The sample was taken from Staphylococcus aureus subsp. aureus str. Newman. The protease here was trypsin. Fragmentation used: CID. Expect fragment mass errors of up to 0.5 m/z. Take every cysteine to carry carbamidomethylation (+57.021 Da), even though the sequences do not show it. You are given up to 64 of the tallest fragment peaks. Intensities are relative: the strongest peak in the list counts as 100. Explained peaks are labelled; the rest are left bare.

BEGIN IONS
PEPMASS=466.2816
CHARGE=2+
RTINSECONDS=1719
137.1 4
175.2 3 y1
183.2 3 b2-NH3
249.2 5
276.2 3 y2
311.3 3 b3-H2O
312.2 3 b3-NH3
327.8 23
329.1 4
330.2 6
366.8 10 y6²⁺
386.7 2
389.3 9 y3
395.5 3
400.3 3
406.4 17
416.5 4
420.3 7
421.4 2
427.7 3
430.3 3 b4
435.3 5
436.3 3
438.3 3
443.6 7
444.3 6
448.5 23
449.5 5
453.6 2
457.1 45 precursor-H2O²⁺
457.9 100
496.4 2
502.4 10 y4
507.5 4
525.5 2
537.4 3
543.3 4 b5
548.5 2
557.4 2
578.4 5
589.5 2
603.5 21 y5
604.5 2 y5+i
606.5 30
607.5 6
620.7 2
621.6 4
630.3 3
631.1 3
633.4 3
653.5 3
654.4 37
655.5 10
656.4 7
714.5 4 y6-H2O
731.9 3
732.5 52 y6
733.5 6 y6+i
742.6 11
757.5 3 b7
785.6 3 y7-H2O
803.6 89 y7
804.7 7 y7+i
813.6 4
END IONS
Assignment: KAETLLTR [99%]
Chemical formula: C40H74N12O13
Calculated mass: 930.5498 Da
Explained intensity: 42%
Bonds covered: 7 of 7
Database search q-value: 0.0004
Protein match: UDP-glucose 4-epimerase (capE, A0A0H3K6B9)
Position in protein: 259-266
Neutral mass: 930.549 Da
Stretches of unproven order: none